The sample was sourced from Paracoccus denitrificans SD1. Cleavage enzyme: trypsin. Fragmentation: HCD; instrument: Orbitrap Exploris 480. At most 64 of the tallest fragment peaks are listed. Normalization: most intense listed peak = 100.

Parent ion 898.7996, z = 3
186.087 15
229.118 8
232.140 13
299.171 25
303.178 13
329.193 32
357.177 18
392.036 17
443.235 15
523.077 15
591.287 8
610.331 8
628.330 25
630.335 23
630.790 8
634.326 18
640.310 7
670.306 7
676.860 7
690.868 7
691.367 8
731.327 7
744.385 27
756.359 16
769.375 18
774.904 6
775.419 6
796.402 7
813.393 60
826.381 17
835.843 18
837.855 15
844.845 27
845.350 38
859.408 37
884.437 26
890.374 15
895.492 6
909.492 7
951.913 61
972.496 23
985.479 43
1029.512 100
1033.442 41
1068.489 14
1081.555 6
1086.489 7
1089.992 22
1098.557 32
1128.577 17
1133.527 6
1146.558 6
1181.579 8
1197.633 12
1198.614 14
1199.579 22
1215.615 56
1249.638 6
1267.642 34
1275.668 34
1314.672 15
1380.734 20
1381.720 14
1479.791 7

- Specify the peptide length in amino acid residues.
  26 residues in total.

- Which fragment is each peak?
  y2 (232.140); y3 (303.178); b6-H2O (610.331); b6 (628.330); y6 (630.335); b12^2 (634.326); int(PGLWAD) (640.310); b13^2 (690.868); b13^2 13C (691.367); y7 (744.385); b15-H2O^2 (774.904); b15-NH3^2 (775.419); y8 (859.408); b9 (895.492); b18-H2O^2 (909.492); y9 (972.496); y10 (1029.512); b21^2 (1081.555); y11 (1128.577); y12 (1215.615); b12-H2O (1249.638); b12 (1267.642); y13 (1314.672); b13 (1380.734); b14 (1479.791)

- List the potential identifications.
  {"ETGAIRPGLWADLVSVGLDNPVMAGR": 0.90}
Probably mixed in: AGIDPSEVSETILGQVLTAGQGQNPGR, charge 3, m/z 898.79; its peaks: y3 (329.193); b4 (357.177); y4 (443.235); b7 (670.306); b8 (769.375); y8 (813.393); y9 (884.437); y10 (985.479); b11 (1086.489); y11 (1098.557); y12 (1197.633); b12 (1199.579)